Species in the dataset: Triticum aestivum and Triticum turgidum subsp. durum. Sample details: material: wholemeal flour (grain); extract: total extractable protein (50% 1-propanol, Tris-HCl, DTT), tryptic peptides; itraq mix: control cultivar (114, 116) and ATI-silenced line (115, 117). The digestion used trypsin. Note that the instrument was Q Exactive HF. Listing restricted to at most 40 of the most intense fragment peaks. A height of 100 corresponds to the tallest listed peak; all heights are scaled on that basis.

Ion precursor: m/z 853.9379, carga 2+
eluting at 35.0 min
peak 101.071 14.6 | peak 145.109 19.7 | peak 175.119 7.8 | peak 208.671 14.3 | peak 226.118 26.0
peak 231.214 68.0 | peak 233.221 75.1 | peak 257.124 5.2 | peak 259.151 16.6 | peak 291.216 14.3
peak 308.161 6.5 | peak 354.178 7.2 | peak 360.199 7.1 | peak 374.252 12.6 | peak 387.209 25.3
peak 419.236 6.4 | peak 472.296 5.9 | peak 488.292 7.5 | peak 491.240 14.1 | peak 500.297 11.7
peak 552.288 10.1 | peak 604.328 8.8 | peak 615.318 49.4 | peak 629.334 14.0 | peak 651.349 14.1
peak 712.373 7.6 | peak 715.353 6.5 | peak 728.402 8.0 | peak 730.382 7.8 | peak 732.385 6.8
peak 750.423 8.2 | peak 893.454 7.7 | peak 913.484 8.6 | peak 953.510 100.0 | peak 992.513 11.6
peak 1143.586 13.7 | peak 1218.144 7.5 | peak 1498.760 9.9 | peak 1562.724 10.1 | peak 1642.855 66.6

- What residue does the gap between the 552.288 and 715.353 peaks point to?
  The gap equals 163.065 and corresponds to tyrosine (Y), which has a residue mass of 163.063.

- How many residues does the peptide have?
  11 residues.

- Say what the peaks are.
  291.22 [y1], 552.29 [y3], 715.35 [y4], 259.15 [b1], 387.21 [b2], 500.30 [b3], 629.33 [b4], 730.38 [b5], 893.45 [b6], 992.51 [b7], 374.25 [y2-CH4SO], 488.29 [y3-CH4SO], 750.42 [y5-CH4SO], 913.48 [y6-CH4SO], 712.37 [b5-H2O], 472.30 [a3], 101.07 [Imm-Q], 145.11 [intact tag]

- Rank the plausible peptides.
  (itraq4)-NQLETYVYNM(ox)K(itraq4) (secure, 99%)

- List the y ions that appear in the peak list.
  y1, y3 and y4.

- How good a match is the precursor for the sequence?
  Expected m/z 853.9367; deviation +1.4 ppm.

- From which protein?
  Uncharacterized protein (TRITD_6Bv1G012740, A0A9R1B6M8, Triticum turgidum), residues 569 to 579 (shared; other genes: 3).

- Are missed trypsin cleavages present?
  Count: 0.